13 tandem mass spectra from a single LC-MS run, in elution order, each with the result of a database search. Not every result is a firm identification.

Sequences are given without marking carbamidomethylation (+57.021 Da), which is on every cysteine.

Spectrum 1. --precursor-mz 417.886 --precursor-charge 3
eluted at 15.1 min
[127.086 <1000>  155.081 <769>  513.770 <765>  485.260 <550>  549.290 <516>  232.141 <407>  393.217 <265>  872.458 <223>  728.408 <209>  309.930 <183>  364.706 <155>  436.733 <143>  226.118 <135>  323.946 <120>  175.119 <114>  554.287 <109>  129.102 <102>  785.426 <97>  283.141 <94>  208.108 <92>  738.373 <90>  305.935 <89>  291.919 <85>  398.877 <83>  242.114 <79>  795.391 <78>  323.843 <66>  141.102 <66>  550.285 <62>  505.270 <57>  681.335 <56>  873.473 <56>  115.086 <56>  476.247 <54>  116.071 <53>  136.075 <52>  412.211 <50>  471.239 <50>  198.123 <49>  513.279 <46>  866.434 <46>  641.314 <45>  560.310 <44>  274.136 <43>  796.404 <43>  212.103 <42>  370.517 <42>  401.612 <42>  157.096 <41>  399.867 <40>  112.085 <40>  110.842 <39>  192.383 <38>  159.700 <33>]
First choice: unknown

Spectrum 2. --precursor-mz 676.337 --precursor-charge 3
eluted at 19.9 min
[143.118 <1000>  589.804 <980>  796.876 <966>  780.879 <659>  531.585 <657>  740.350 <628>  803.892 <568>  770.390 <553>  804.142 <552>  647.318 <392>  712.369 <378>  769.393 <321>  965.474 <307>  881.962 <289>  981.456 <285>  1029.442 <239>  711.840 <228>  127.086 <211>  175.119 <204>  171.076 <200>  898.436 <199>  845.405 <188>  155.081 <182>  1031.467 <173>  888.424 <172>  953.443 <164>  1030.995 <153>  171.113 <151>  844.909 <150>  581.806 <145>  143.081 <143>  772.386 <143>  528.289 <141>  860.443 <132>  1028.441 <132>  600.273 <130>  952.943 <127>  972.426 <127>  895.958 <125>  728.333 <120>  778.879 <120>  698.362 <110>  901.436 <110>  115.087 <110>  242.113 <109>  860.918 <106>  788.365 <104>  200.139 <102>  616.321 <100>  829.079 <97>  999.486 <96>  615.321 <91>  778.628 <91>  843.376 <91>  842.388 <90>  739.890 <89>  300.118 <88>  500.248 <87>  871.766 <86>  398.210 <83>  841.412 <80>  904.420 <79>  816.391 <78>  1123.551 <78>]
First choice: GPAGIPGFP[Oxidation]GMKGHRGFDGR - 0.15; else GPAGIP[Oxidation]GFPGMKGHRGFDGR - 0.15
Ions assigned for the first candidate: 127.086 (a2); 175.119 (y1); 898.436 (b18++); 155.081 (b2); 901.436 (y8); 816.391 (y15++)

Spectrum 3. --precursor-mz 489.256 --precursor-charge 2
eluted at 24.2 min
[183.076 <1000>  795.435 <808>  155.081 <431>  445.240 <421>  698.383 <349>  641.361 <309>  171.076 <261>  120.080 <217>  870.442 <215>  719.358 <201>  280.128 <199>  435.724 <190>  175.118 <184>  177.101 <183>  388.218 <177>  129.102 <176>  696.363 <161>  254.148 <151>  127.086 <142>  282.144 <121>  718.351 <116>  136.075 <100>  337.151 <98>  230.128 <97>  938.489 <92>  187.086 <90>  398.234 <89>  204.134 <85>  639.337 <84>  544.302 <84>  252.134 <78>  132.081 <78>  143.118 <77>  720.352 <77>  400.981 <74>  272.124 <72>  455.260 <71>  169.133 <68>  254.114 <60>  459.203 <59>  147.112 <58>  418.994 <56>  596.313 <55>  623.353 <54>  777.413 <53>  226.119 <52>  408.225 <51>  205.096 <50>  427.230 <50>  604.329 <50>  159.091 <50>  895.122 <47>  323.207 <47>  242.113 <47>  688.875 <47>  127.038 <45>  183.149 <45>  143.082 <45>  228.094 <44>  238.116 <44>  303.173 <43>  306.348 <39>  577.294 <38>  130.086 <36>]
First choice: [Formyl]-GPPGPVGPSGK - 0.80
Ions assigned: 183.076 (b2); 795.435 (y9); 155.081 (a2); 445.240 (y5); 698.383 (y8); 641.361 (y7); 280.128 (b3); 388.218 (y4); 129.102 (y1-H2O); 254.148 (GPV internal); 337.151 (b4); 204.134 (y2); 544.302 (y6); 252.134 (a3); 147.112 (y1); 623.353 (y7-H2O); 408.225 (PGPVG internal); 427.230 (y5-H2O); 242.113 (GPS internal); 130.086 (y1-NH3)

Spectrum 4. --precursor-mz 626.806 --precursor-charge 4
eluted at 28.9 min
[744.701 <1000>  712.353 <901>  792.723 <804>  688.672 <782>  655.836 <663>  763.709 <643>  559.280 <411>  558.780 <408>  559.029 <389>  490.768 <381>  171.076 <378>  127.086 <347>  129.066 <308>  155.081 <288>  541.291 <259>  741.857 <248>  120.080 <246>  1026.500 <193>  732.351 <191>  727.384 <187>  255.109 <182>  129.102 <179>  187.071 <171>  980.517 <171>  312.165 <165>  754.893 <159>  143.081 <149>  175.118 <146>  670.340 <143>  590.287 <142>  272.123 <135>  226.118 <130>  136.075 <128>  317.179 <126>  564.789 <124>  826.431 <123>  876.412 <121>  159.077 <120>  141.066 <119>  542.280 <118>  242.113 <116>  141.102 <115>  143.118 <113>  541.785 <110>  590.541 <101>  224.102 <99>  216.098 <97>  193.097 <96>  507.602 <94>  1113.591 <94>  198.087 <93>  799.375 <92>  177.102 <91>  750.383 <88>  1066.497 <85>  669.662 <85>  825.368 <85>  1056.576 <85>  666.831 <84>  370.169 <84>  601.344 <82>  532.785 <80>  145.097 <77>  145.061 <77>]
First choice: GASGPAGVRGPN[Deamidated]GDAGRP[Oxidation]GEPGLMGPR - 0.90; else GASGPAGVRGPN[Deamidated]GDAGRPGEP[Oxidation]GLMGPR - 0.05
Theoretical neutral mass: 2503.1986 Da; Share of listed intensity explained: 62%; Protein: Collagen alpha-2(I) chain (COL1A2, P08123); Organism: Homo sapiens
Ions assigned for the first candidate: 744.701 (y23+++); 712.353 (y22+++); 792.723 (y25+++); 688.672 (y21+++); 655.836 (y13++); 763.709 (y24+++); 171.076 (P[Oxidation]G internal); 127.086 (GP-CO internal); 129.066 (b2); 155.081 (GP internal); 741.857 (y15++); 1026.500 (y10); 727.384 (y7); 255.109 (b4-H2O); 187.071 (DA internal); 312.165 (y3-NH3); 143.081 (P[Oxidation]G-CO internal); 175.118 (y1); 226.118 (GPA internal); 876.412 (y18++); 159.077 (AS internal); 141.066 (AS-H2O internal); 242.113 (SGP internal); 224.102 (SGP-H2O internal); 216.098 (b3); 198.087 (b3-H2O); 799.375 (y16++); 669.662 (y20+++); 370.169 (b5); 145.061 (SG internal)

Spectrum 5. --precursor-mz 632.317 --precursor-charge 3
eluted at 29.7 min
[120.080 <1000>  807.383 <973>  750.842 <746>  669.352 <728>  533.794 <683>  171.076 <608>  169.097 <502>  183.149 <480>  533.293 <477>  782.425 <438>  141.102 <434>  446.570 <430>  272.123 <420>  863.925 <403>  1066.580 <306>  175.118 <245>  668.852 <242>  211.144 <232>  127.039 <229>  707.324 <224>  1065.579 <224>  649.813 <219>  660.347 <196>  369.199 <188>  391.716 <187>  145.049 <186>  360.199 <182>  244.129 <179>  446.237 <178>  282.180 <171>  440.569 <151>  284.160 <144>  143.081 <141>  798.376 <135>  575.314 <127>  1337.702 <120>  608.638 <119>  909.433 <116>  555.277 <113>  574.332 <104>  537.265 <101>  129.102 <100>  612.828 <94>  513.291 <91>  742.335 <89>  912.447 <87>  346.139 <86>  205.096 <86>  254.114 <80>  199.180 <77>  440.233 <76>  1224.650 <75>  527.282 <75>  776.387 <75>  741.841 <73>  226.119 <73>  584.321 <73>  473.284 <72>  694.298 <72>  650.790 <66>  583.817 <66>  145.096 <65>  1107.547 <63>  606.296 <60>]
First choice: APILSDSSCKSAYPGQIT - 0.60
Ions assigned: 807.383 (y15++); 750.842 (y14++); 169.097 (b2); 141.102 (a2); 863.925 (y16++); 707.324 (y13++); 649.813 (y12++); 660.347 (y6-H2O); 282.180 (b3); 798.376 (y15-H2O++); 608.638 (y17+++); 742.335 (y14-NH3++); 912.447 (y17++); 741.841 (y14-H2O++); 606.296 (y11++)

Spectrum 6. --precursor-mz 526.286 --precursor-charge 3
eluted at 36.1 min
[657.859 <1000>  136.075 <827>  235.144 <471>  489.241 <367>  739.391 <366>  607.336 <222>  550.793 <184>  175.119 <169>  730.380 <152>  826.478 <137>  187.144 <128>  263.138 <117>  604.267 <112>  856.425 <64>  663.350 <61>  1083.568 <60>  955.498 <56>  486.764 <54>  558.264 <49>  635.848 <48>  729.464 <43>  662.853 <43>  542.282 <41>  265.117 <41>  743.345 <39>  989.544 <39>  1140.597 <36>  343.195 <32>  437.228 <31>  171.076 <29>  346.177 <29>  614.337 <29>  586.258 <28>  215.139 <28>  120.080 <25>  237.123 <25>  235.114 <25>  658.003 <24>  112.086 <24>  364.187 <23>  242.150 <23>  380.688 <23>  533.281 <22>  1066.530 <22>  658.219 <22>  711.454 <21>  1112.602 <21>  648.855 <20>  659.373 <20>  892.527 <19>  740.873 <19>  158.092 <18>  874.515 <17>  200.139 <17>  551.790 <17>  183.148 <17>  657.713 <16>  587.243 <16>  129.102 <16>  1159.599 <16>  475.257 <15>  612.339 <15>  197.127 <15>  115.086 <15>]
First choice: VYTIQVLRDGQER - 0.99
Theoretical neutral mass: 1575.8369 Da; Share of listed intensity explained: 83%; Protein: Fibronectin (FN1, P02751); Organism: Homo sapiens
Ions assigned: 657.859 (y11++); 136.075 (imm Y); 235.144 (a2); 489.241 (y4); 739.391 (y12++); 607.336 (y10++); 550.793 (y9++); 175.119 (y1); 730.380 (y12-H2O++); 187.144 (TI-CO internal); 263.138 (b2); 604.267 (y5); 856.425 (y7-NH3); 955.498 (y8-NH3); 486.764 (y8++); 542.282 (y9-NH3++); 265.117 (YT internal); 743.345 (y6-NH3); 343.195 (TIQ internal); 437.228 (y7++); 346.177 (b3-H2O); 586.258 (y5-H2O); 215.139 (TI internal); 237.123 (YT-CO internal); 112.086 (imm R-NH3); 364.187 (b3); 242.150 (IQ internal); 380.688 (y6++); 648.855 (y11-H2O++); 158.092 (y1-NH3); 587.243 (y5-NH3); 197.127 (TI-H2O internal)

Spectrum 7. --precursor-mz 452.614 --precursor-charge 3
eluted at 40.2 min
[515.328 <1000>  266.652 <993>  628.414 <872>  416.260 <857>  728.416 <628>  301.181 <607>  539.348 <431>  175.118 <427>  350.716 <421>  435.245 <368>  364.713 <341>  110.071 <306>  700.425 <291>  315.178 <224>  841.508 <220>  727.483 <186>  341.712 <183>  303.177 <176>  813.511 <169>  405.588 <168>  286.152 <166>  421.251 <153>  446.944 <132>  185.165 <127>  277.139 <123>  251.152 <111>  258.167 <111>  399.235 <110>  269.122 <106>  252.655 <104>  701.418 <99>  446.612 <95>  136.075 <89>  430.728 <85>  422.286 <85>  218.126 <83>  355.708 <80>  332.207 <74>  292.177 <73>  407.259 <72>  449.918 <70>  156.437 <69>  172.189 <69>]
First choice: [Formyl]-LHRPPVIVLQR - 0.90
Theoretical neutral mass: 1354.8197 Da; Share of listed intensity explained: 78%; Protein: Serine protease HTRA1 (HTRA1, Q92743); Organism: Homo sapiens
Ions assigned: 515.328 (y4); 266.652 (b4++); 628.414 (y5); 416.260 (y3); 728.416 (b6); 539.348 (y9++); 175.118 (y1); 435.245 (b3); 364.713 (b6++); 110.071 (imm H); 700.425 (a6); 315.178 (b5++); 841.508 (b7); 727.483 (y6); 303.177 (y2); 813.511 (a7); 405.588 (y10+++); 286.152 (y2-NH3); 421.251 (b7++); 446.944 (prec-H2O+++ M+1); 251.152 (a2); 258.167 (y4++); 399.235 (y3-NH3); 446.612 (prec-H2O+++); 218.126 (b3++); 355.708 (b6-H2O++)

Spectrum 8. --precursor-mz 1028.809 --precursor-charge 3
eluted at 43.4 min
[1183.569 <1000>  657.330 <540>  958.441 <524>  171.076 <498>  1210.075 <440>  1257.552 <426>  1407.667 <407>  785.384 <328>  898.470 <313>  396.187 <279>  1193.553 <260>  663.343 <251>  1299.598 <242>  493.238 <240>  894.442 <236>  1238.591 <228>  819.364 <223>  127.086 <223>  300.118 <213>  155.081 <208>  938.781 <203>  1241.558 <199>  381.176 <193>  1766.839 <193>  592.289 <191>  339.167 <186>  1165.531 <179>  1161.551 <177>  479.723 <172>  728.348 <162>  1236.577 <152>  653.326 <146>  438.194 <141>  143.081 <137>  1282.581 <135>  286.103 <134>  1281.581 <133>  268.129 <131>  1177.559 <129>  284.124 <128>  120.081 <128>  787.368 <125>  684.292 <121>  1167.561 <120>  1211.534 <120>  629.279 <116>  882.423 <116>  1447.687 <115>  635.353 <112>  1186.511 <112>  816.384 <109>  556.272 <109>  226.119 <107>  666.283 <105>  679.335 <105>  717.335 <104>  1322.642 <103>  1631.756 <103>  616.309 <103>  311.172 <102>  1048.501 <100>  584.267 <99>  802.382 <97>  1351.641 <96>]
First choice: GLP[Oxidation]GPPGAP[Oxidation]GPQGFQGPPGEP[Oxidation]GEP[Oxidation]GASGPM[Oxidation]GPR - 0.15; else GLP[Oxidation]GPPGAP[Oxidation]GPQGFQGPPGEP[Oxidation]GEP[Oxidation]GASGP[Oxidation]MGPR - 0.05; else GLP[Oxidation]GPPGAP[Oxidation]GPQGFQGPPGEP[Oxidation]GEP[Oxidation]GASGPMGP[Oxidation]R - 0.05; else GLPGPP[Oxidation]GAP[Oxidation]GPQGFQGPPGEP[Oxidation]GEP[Oxidation]GASGPMGP[Oxidation]R - 0.05
Ions assigned for the first candidate: 958.441 (y10); 1257.552 (y13); 1193.553 (y13-CH4SO); 663.343 (b8); 894.442 (y10-CH4SO); 819.364 (y17++); 479.723 (y10++); 120.081 (imm F); 787.368 (y17-CH4SO++); 1211.534 (y25++); 629.279 (y13++); 1447.687 (b16); 635.353 (a8); 717.335 (y7)

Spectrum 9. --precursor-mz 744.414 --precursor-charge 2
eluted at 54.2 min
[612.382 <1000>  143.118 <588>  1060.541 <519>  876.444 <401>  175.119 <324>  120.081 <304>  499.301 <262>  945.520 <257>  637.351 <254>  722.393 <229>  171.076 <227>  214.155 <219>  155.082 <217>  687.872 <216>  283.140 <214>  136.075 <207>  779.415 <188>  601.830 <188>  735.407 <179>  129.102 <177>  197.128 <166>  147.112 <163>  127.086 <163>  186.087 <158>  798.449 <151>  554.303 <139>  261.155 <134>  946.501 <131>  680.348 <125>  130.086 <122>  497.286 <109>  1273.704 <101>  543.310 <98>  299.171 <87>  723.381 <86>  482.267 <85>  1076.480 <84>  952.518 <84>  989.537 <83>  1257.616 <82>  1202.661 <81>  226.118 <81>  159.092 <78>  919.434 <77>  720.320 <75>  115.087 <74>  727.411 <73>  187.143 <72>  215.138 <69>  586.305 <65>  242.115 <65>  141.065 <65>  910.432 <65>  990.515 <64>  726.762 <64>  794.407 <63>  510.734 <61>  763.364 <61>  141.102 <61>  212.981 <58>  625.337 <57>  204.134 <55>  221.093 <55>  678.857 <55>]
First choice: LTAK[Methyl]DFADIPNLR - 0.90
Theoretical neutral mass: 1486.8144 Da; Share of listed intensity explained: 51%; Protein: Mimecan (OGN, P20774); Organism: Homo sapiens
Ions assigned: 612.382 (y5); 1060.541 (y9); 876.444 (b8); 175.119 (y1); 120.081 (imm F); 499.301 (y4); 945.520 (y8); 637.351 (y11++); 214.155 (AK[Methyl] internal); 687.872 (y12++); 601.830 (y10++); 735.407 (prec-H2O++); 197.128 (b2-H2O); 798.449 (y7); 1273.704 (y11); 543.310 (b5); 482.267 (y4-NH3); 989.537 (b9); 1202.661 (y10); 727.411 (y6); 187.143 (a2); 215.138 (b2); 678.857 (y12-H2O++)

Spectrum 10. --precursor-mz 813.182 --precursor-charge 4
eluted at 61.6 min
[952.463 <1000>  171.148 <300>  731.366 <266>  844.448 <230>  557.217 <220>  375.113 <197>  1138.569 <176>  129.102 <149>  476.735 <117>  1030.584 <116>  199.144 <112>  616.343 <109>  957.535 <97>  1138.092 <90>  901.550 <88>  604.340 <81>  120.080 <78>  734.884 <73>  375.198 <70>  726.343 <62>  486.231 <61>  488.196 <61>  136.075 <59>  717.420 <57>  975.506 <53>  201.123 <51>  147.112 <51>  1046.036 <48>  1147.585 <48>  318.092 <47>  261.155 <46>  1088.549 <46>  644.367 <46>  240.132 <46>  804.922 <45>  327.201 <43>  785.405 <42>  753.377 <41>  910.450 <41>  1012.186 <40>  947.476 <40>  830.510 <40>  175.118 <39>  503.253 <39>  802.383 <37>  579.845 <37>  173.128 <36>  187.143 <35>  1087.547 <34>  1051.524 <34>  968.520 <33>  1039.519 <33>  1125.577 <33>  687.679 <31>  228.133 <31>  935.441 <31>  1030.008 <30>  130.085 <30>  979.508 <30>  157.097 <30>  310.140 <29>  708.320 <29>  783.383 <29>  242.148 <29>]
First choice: VVQCSDLGLDKVPK[Methyl]DLPPDTTLLDLQNNK - 0.70; else VVQCSDLGLDK[Methyl]VPKDLPPDTTLLDLQNNK - 0.05; else VVQCSDLGLDKVPKD[Methyl]LPPDTTLLDLQNNK - 0.05
Protein: Decorin (DCN, P07585); Organism: Homo sapiens
Ions assigned for the first candidate: 171.148 (a2); 731.366 (y6); 844.448 (y7); 1138.569 (b21-NH3++); 129.102 (y1-H2O); 199.144 (b2); 616.343 (y5); 957.535 (y8); 1138.092 (b21-H2O++); 734.884 (y13++); 375.198 (y3); 486.231 (y4-NH3); 147.112 (y1); 1046.036 (b19++); 261.155 (y2); 327.201 (b3); 503.253 (y4); 802.383 (b7); 1087.547 (b20-H2O++); 968.520 (y17++); 130.085 (y1-NH3); 310.140 (PPD internal)

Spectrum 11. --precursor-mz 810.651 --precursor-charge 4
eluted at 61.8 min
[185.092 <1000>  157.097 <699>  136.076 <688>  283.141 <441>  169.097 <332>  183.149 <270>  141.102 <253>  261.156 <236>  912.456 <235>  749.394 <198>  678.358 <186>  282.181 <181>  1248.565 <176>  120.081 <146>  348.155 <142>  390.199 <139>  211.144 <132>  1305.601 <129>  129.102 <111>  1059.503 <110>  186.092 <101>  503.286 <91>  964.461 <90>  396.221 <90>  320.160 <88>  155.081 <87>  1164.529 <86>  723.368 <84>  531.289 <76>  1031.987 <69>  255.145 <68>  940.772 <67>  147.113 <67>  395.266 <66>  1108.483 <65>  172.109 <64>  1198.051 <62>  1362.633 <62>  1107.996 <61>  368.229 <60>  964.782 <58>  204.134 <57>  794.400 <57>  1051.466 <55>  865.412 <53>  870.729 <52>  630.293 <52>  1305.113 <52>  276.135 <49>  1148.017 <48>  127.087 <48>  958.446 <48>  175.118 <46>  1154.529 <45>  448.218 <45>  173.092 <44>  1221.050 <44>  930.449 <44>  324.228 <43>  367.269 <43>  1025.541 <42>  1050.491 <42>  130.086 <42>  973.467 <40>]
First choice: TAFQISMAKPRPNSAEESN[Deamidated]GPIYAFENLR - 0.50; else TAFQISMAKPRPN[Deamidated]SAEESNGPIYAFENLR - 0.30
Ions assigned for the first candidate: 136.076 (imm Y); 912.456 (y7); 749.394 (y6); 678.358 (y5); 120.081 (imm F); 348.155 (AFE internal); 1059.503 (b20++); 964.461 (b18-H2O++); 320.160 (b3); 155.081 (b2-H2O); 531.289 (y4); 175.118 (y1); 448.218 (b4); 173.092 (b2); 1025.541 (y8); 1050.491 (b20-H2O++); 973.467 (b18++)

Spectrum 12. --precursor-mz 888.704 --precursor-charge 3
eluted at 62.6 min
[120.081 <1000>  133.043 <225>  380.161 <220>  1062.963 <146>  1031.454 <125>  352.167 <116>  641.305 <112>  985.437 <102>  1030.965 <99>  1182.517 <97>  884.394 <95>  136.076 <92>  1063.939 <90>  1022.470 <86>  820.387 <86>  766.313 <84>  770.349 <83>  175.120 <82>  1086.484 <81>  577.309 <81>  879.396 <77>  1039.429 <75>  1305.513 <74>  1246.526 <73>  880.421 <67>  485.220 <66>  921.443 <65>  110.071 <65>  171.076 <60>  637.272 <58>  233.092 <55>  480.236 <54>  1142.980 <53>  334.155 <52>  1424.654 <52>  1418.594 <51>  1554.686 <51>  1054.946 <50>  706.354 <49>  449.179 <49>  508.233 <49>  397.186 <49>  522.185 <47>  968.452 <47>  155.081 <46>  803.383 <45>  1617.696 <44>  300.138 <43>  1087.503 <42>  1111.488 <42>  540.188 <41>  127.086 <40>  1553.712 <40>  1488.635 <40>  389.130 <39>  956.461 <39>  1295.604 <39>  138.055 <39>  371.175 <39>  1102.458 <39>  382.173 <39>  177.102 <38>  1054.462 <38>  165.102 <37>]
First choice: [Formyl]-FGFCPMAAHEEICTTNEGVM[Oxidation]YR - 0.85
Theoretical neutral mass: 2663.0913 Da; Share of listed intensity explained: 69%; Protein: Fibronectin (FN1, P02751); Organism: Homo sapiens
Ions assigned: 120.081 (imm F); 133.043 (imm C(cam)); 380.161 (b3); 1062.963 (y18++); 352.167 (a3); 641.305 (y5); 985.437 (y8); 1030.965 (y18-CH4SO++); 1182.517 (y10-CH4SO); 884.394 (y7); 136.076 (imm Y); 770.349 (y6); 175.120 (y1); 1086.484 (y9); 577.309 (y5-CH4SO); 1305.513 (b11); 1246.526 (y10); 485.220 (y3); 921.443 (y8-CH4SO); 110.071 (imm H); 233.092 (b2); 1142.980 (y19++); 1424.654 (y12-CH4SO); 1418.594 (b12); 706.354 (y6-CH4SO); 508.233 (PMAAH internal); 522.185 (b4-H2O); 1617.696 (y13); 300.138 (PMA internal); 540.188 (b4); 1488.635 (y12); 389.130 (CPM internal); 1295.604 (y11-CH4SO); 371.175 (PMAA internal); 1054.462 (y18-NH3++)

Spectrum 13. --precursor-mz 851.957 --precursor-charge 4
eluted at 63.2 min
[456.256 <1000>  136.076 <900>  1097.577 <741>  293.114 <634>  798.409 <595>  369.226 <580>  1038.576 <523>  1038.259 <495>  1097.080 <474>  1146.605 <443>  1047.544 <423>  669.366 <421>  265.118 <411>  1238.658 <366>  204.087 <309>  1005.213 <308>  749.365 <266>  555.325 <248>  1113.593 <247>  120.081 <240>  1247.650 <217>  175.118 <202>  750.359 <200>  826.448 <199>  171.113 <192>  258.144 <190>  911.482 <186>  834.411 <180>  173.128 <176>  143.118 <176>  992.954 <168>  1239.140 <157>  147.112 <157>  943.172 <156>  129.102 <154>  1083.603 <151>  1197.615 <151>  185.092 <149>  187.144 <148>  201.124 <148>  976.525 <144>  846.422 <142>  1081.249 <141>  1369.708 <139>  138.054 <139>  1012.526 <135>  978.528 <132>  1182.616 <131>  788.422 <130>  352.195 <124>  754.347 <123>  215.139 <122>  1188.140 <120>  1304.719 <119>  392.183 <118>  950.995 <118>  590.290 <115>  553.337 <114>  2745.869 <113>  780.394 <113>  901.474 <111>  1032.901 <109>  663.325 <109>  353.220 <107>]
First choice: YEVSVYALK[Methyl]DTLTSRPAQGVVTTLENVSPPR - 0.65; else YEVSVYALKD[Methyl]TLTSRPAQGVVTTLENVSPPR - 0.05
Ions assigned for the first candidate: 456.256 (y4); 136.076 (imm Y); 1097.577 (b20++ M+1); 293.114 (b2); 798.409 (y7); 369.226 (y3); 1038.259 (y29+++); 1097.080 (b20++); 1146.605 (b21++); 1047.544 (b19++); 669.366 (y6); 265.118 (a2); 1238.658 (b23-H2O++); 1005.213 (y28+++); 555.325 (y5); 1113.593 (y10); 1247.650 (b23++); 175.118 (y1); 258.144 (K[Methyl]D internal); 911.482 (y8); 173.128 (VT-CO internal); 1239.140 (b23-NH3++); 943.172 (y26+++); 185.092 (SP internal); 187.144 (TL-CO internal); 201.124 (VT internal); 1081.249 (y30+++); 1012.526 (y9); 1182.616 (b10); 352.195 (y3-NH3); 215.139 (TL internal); 1188.140 (b22-H2O++); 392.183 (b3); 780.394 (y7-H2O)

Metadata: The sample material stems from Homo sapiens. Sample details: material: intervertebral disc; clinical group: degenerative disc disease. Proteins were digested with trypsin. Acquired on Q Exactive HF with HCD.